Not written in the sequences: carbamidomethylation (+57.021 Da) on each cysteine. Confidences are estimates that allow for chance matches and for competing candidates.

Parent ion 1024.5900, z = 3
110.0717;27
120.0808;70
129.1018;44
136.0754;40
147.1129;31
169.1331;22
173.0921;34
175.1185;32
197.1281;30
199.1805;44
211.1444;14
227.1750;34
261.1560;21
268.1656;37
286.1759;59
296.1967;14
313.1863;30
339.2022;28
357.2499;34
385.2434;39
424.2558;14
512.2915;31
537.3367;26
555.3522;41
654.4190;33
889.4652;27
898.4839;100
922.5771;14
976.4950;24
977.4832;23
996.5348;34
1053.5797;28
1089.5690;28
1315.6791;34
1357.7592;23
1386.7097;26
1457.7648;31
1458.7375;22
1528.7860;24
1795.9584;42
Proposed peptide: TALVLGVIQ(+0.98)ALPVPGLAAAYDDALLIHSLR (confidence 65%) / TALVLGVIQALPVPGLAAAYDDALLIHSLR at M+1 (confidence 25%)
Either deamidation, or the instrument picked a heavier isotope.
Taxon: Homo sapiens
Precursor neutral mass: 3070.748 Da
Ions assigned for the first candidate: 110.07 = immonium H, 136.08 = immonium Y, 169.13 = int PV-CO, 173.09 = b2, 175.12 = y1, 197.13 = int PV, 199.18 = int LL-CO, 211.14 = int LP, 227.18 = int LL, 268.17 = b3-H2O, 286.18 = b3, 313.19 = y5 2+, 339.20 = int PGLA, 357.25 = a4, 385.24 = b4, 512.29 = y4, 537.34 = b6-H2O, 555.35 = b6, 654.42 = b7, 889.47 = y17-H2O 2+, 898.48 = y17 2+, 922.58 = y8, 996.53 = y19 2+, 1315.68 = y11, 1386.71 = y12, 1457.76 = y13, 1528.79 = y14, 1795.96 = y17

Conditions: Taxon: Homo sapiens. Experimental condition: material: ejaculated spermatozoa. Protease: trypsin. Fragmentation technique: HCD.